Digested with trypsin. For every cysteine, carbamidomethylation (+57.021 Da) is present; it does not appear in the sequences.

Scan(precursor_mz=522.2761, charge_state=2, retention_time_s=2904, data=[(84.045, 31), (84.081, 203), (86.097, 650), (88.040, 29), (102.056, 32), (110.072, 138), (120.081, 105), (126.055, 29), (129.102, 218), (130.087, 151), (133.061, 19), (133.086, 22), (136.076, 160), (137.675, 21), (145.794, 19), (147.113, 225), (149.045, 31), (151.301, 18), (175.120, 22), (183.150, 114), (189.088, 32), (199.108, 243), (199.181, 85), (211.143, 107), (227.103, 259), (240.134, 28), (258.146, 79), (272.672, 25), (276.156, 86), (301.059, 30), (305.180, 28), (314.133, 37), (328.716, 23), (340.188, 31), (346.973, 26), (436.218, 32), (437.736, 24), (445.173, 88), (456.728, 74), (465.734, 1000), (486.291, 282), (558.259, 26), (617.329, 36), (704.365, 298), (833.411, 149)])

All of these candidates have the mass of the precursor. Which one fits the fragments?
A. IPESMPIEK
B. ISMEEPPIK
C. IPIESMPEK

A fits best. Ion matches (b and y): 10 for A, 2 for B and 5 for C.

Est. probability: 0.99
Marked peaks:
147.113,y1+
276.156,y2+
486.291,y4+
617.329,y5+
704.365,y6+
833.411,y7+
465.734,y8++
211.143,b2+
340.188,b3+
558.259,b5+
129.102,y1-H2O+
130.087,y1-NH3+
258.146,y2-H2O+
456.728,y8-H2O++
183.150,a2+
199.108,PE-CO internal
227.103,PE internal
314.133,PES internal
445.173,PESM internal
84.045,immonium E-H2O
84.081,immonium K-NH3
86.097,immonium L/I
102.056,immonium E